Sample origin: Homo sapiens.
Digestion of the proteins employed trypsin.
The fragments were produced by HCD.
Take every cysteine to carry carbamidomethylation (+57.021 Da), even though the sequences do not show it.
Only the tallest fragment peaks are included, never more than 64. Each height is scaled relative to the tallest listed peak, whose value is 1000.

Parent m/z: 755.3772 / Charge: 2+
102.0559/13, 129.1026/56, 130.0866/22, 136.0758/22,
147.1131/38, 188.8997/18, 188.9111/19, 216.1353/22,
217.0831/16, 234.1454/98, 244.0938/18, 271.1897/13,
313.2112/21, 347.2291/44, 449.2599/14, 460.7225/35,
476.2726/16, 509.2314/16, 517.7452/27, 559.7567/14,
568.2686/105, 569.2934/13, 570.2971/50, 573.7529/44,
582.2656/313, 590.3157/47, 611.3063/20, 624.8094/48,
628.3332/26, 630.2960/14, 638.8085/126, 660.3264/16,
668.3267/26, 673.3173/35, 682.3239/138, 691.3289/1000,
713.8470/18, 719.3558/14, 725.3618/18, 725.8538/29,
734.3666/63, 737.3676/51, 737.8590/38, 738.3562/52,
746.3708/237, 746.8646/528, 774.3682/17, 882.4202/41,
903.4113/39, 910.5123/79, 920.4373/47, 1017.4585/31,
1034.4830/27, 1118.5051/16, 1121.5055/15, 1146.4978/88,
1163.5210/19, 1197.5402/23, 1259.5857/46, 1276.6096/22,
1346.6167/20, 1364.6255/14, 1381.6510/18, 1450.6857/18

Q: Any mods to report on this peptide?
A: Modifications to report: none.

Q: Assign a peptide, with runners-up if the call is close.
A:
* RRWEYENELSK [firm, 99%]

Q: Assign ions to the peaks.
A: 102.0559 = E immonium | 129.1026 = y1-H2O | 130.0866 = y1-NH3 | 136.0758 = Y immonium | 147.1131 = y1 | 216.1353 = y2-H2O | 234.1454 = y2 | 244.0938 = int. EN | 313.2112 = b2 | 347.2291 = y3 | 460.7225 = b6(2+) | 476.2726 = y4 | 509.2314 = b7-NH3(2+) | 517.7452 = b7(2+) | 573.7529 = b8-NH3(2+) | 582.2656 = b8(2+) | 590.3157 = y5 | 611.3063 = b4-NH3 | 628.3332 = b4 | 630.2960 = b9-NH3(2+) | 638.8085 = b9(2+) | 668.3267 = y10-H2O(2+) | 673.3173 = b10-H2O(2+) | 682.3239 = b10(2+) | 719.3558 = y6 | 746.3708 = precursor-H2O(2+) | 746.8646 = precursor-NH3(2+) | 774.3682 = b5-NH3 | 882.4202 = y7 | 903.4113 = b6-NH3 | 920.4373 = b6 | 1017.4585 = b7-NH3 | 1034.4830 = b7 | 1146.4978 = b8-NH3 | 1163.5210 = b8 | 1197.5402 = y9 | 1259.5857 = b9-NH3 | 1276.6096 = b9 | 1346.6167 = b10-NH3

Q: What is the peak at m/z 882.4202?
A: m/z 882.4202 is identified as y7, representing the last 7 residues (YENELSK), charge 1+.

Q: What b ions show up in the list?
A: b2, b4, b6, b7, b8, b9 and b10.

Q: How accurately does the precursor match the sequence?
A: The error is +1.8 ppm, given a calculated m/z of 755.3759.